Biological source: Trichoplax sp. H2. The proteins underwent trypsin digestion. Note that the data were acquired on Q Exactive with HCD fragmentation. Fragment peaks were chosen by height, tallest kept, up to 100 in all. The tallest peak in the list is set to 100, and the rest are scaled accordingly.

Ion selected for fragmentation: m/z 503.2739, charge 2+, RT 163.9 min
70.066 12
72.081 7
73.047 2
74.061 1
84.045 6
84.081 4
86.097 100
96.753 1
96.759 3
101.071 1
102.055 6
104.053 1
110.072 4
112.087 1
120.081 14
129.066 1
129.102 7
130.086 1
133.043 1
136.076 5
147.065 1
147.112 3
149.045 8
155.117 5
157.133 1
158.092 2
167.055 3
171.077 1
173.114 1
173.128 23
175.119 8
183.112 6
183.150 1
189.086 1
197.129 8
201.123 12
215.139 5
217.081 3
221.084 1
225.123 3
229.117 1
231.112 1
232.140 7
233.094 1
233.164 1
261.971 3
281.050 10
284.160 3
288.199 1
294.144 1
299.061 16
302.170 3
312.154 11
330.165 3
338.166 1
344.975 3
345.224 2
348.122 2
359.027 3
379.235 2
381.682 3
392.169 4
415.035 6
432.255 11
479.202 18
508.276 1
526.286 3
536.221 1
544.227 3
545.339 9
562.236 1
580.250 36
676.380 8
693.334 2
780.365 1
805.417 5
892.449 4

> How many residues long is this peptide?
9 amino acid residues.

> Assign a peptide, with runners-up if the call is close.
LSEMLSLGR, confident, 99%

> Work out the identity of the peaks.
mz,ion
86.10,L/I immonium
173.13,a2
201.12,b2
312.15,b3-H2O
432.26,y4
545.34,y5
175.12,y1
676.38,y6
232.14,y2
183.11,b2-H2O
84.05,E-H2O immonium
102.06,E immonium
805.42,y7
892.45,y8
330.17,b3
302.17,a3
217.08,internal SE
158.09,y1-NH3
345.22,y3
348.12,internal SEM
189.09,internal SE-CO
104.05,M immonium
112.09,R-NH3 immonium

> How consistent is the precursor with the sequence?
That is an error of +0.8 ppm, since the calculated m/z is 503.2735.

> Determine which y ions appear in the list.
y1, y2, y3, y4, y5, y6, y7 and y8.

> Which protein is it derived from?
Angiotensin-converting enzyme (TRIADDRAFT_37492, B3RUA8, Trichoplax adhaerens), residues 455 to 463.

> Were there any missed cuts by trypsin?
None present.